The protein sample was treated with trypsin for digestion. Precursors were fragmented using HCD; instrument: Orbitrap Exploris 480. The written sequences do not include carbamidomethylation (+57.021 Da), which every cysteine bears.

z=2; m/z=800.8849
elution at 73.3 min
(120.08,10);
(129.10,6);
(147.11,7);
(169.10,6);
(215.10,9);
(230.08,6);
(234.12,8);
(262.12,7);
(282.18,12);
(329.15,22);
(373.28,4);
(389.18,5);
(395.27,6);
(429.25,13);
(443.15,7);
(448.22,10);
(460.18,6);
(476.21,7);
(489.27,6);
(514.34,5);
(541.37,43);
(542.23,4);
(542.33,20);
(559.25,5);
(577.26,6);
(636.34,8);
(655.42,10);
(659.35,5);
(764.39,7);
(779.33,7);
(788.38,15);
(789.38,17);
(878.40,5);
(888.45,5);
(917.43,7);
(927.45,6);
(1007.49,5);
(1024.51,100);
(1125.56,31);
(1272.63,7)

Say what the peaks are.
120.08 [imm F], 129.10 [y1-H2O], 147.11 [y1], 215.10 [b2], 230.08 [int. DN], 234.12 [int. NF-CO], 262.12 [int. NF], 329.15 [b3], 389.18 [int. PYQ], 448.22 [a4], 476.21 [b4], 489.27 [y4], 559.25 [b5-H2O], 577.26 [b5], 636.34 [y5], 764.39 [y6], 779.33 [int. PYQFNE], 927.45 [y7], 1007.49 [y8-NH3], 1024.51 [y8], 1125.56 [y9], 1272.63 [y10]

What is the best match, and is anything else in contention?
VDNFTPYQFNEVK, confident

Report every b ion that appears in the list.
b2, b3, b4 and b5.

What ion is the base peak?
The peak at m/z 1024.51 is the ion y8, which here means the last 8 residues (PYQFNEVK), charge 1+.